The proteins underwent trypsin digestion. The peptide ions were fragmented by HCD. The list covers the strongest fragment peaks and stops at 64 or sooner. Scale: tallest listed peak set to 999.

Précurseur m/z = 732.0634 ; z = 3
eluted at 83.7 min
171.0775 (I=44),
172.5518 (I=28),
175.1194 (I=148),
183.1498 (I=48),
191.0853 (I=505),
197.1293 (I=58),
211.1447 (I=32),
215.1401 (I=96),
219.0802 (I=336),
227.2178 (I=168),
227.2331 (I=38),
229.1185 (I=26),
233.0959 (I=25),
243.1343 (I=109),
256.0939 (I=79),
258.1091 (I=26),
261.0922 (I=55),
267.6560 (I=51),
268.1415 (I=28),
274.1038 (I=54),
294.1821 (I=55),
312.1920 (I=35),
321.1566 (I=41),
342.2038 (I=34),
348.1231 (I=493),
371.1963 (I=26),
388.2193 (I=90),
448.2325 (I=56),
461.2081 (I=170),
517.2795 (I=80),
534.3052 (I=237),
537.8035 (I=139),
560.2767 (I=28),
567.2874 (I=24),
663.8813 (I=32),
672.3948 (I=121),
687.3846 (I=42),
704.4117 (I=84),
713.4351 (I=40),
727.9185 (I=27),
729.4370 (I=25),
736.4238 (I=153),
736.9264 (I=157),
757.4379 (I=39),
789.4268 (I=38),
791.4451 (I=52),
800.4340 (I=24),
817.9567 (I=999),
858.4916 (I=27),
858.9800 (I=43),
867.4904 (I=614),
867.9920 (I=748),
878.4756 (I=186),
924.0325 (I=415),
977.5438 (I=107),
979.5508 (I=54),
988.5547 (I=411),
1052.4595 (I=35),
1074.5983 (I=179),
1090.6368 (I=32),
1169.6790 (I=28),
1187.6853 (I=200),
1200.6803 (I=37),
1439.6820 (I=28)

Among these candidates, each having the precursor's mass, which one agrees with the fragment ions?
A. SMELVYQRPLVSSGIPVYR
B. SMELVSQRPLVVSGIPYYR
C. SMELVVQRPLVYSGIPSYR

SMELVYQRPLVSSGIPVYR, labeled A. How many b and y ions match? 19 for A, 9 for B and 9 for C.

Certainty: near certain
Explained peaks:
y1+ 175.1194
y4+ 534.3052
y4++ 267.6560
y6+ 704.4117
y7+ 791.4451
y8+ 878.4756
y9+ 977.5438
y10+ 1090.6368
y11+ 1187.6853
y12++ 672.3948
y13++ 736.4238
y14++ 817.9567
y15++ 867.4904
y16++ 924.0325
y17++ 988.5547
b2+ 219.0802
b3+ 348.1231
b4+ 461.2081
b5+ 560.2767
y2-NH3+ 321.1566
y4-NH3+ 517.2795
y6-NH3+ 687.3846
y11-H2O+ 1169.6790
y12-NH3++ 663.8813
y13-NH3++ 727.9185
y15-H2O++ 858.4916
y15-NH3++ 858.9800
y17-H2O++ 979.5508
a2+ 191.0853
int PL-CO 183.1498
int PV 197.1293
int PL 211.1447
int EL-CO 215.1401
int ME-CO 233.0959
int EL 243.1343
int ME 261.0922
int ELV 342.2038
int YQR 448.2325
y13++ 13C 736.9264
y15++ 13C 867.9920